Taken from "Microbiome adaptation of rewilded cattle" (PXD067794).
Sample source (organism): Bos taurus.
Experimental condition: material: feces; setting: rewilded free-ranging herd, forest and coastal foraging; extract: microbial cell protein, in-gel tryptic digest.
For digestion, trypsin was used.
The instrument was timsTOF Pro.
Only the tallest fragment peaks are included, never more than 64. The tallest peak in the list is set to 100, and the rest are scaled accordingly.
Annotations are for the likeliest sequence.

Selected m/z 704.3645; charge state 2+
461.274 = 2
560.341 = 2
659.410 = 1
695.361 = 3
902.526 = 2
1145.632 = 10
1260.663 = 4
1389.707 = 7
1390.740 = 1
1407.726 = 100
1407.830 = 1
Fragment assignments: y4 at 461.27, y5 at 560.34, y6 at 659.41, y8 at 902.53, y10 at 1145.63, y11 at 1260.66, precursor-H2O++ at 695.36, precursor at 1407.73
Leading candidate: FDGWDKVVLNSK
Assignment confidence: 0.99
Competing matches: none
Modifications: none
Precursor mass error: -3.5 ppm
Share of listed intensity explained: 93%
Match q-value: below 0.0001
Neutral mass: 1406.714 Da